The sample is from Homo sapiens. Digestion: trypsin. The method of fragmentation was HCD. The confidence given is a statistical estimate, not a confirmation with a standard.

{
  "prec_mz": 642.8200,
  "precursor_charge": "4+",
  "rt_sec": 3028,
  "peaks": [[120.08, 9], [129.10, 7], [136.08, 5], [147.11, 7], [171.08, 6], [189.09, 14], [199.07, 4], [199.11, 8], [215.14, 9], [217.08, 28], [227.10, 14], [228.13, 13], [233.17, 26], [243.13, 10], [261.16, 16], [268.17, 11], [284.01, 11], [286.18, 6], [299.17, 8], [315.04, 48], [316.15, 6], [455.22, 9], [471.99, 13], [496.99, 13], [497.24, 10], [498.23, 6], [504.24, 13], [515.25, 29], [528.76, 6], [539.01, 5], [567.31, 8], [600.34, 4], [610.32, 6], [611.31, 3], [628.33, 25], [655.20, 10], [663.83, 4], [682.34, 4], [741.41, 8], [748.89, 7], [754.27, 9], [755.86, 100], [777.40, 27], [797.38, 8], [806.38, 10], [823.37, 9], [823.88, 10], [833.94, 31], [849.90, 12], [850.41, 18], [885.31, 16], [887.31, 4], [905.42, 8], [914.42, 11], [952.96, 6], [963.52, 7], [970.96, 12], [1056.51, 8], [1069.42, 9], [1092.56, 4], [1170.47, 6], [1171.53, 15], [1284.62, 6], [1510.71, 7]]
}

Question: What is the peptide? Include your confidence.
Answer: SEVQAIIESTPELDMDKDLSGYK [99%]

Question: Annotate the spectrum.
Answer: y(1) = 147.11 | y(5) = 567.31 | y(6) = 682.34 | y(9) = 1056.51 | y(9)^2 = 528.76 | y(10) = 1171.53 | y(13) = 1510.71 | y(13)^2 = 755.86 | y(13)^3 = 504.24 | y(14)^2 = 806.38 | y(15)^2 = 849.90 | y(16)^2 = 914.42 | y(17)^2 = 970.96 | b(2) = 217.08 | b(3) = 316.15 | b(5) = 515.25 | b(6) = 628.33 | b(7) = 741.41 | y(1)-H2O = 129.10 | y(14)-H2O^2 = 797.38 | y(16)-H2O^2 = 905.42 | b(2)-H2O = 199.07 | b(5)-H2O = 497.24 | b(6)-H2O = 610.32 | b(6)-NH3 = 611.31 | a(2) = 189.09 | a(6) = 600.34 | precursor^2 = 1284.62 | int TP = 199.11 | int IE-CO = 215.14 | int PE = 227.10 | int VQ = 228.13 | int IE = 243.13 | int VQA = 299.17 | int PELD = 455.22 | Y immonium = 136.08 | y(15)^2 iso1 = 850.41

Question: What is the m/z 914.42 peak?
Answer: The m/z 914.42 peak is y(16)^2, meaning the last 16 residues (ESTPELDMDKDLSGYK), charge 2+.

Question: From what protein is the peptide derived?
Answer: C-Jun-amino-terminal kinase-interacting protein 4 (SPAG9, O60271), residues 339 to 361.

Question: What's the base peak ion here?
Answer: At m/z 755.86 the ion is y(13)^2, which denotes the last 13 residues (PELDMDKDLSGYK), charge 2+.